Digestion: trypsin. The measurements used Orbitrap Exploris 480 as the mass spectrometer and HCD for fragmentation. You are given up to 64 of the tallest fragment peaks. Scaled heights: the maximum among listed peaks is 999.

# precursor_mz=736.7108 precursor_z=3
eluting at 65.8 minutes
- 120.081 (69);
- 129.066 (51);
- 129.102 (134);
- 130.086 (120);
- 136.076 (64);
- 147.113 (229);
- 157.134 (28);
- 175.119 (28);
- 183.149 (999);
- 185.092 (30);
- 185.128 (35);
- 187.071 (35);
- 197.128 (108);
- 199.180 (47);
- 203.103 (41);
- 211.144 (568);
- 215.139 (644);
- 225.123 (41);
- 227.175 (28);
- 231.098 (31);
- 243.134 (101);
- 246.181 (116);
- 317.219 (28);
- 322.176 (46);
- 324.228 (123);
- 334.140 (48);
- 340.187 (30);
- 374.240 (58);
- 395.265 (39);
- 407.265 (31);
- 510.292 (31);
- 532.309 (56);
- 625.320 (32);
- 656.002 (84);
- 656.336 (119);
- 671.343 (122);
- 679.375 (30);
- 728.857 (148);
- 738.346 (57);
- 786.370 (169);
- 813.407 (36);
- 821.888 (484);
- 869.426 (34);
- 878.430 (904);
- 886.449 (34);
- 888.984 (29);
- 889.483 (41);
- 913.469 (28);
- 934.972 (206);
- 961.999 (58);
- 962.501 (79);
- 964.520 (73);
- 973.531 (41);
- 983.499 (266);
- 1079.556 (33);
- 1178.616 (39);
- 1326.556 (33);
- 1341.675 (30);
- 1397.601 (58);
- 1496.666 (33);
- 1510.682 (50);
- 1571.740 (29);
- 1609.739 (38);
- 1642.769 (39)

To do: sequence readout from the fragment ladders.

In neutral form, the 3+ precursor at m/z 736.7108 has a mass of 2207.111 Da.

Series: y; read from: C-terminus; start: water plus a proton (19.018):
y1 147.113: +128.095 = K
y2 246.181: +99.068 = V
y3 317.219: +71.038 = A
y4 374.240: +57.021 = G
y6 532.309: +158.069 = a gap consistent with A + S, or G + T
y7 679.375: +147.066 = F
y9 964.520: +285.145 = a gap consistent with E + R, or V + W
y10 1079.556: +115.036 = D
y11 1178.616: +99.060 = V
y12 1341.675: +163.059 = Y
y14 1571.740: +230.065 = maybe D + D
y15 1642.769: +71.029 = A
How far from the last y ion to MH+? 565.35 = unidentified residues

Reading the b ions from the N-terminus, with a proton (1.007) as the start:
b2 243.134: +242.127 = a gap consistent with E + L/I, or K + N
b3 340.187: +97.053 = P

b 340.187 plus y 1642.769 differs from the neutral mass plus two protons by 226.17 = maybe L/I + L/I

Putting the steps together: [242.127]P[226.17]A[230.065]YVD[285.145]F[158.069]GAVK. This is not a full sequence.

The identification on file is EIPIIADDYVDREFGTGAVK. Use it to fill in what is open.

242.127: EI, 242.127 by calculation
226.17: II, 226.168 by calculation
230.065: DD, 230.054 by calculation
285.145: RE, 285.144 by calculation
158.069: GT, 158.069 by calculation
Its calculated mass is 2207.111 Da, and the precursor gives 2207.111.

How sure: secure, 99%
Annotation: 147.113: y1, 246.181: y2, 317.219: y3, 374.240: y4, 532.309: y6, 679.375: y7, 964.520: y9, 1079.556: y10, 1178.616: y11, 1341.675: y12, 671.343: y12(2+), 728.857: y13(2+), 1571.740: y14, 786.370: y14(2+), 1642.769: y15, 821.888: y15(2+), 878.430: y16(2+), 934.972: y17(2+), 983.499: y18(2+), 656.002: y18(3+), 243.134: b2, 340.187: b3, 129.102: y1-H2O, 130.086: y1-NH3, 869.426: y16-H2O(2+), 225.123: b2-H2O, 322.176: b3-H2O, 215.139: a2, 129.066: int(GA), 157.134: int(IA-CO), 183.149: int(IP-CO), 185.128: int(IA), 187.071: int(AD), 199.180: int(II-CO), 211.144: int(IP), 227.175: int(II), 324.228: int(IPI), 334.140: int(EFG), 395.265: int(PIIA), 510.292: int(PIIAD), 625.320: int(PIIADD), 120.081: immonium F, 136.076: immonium Y, 656.336: y18(3+) M+1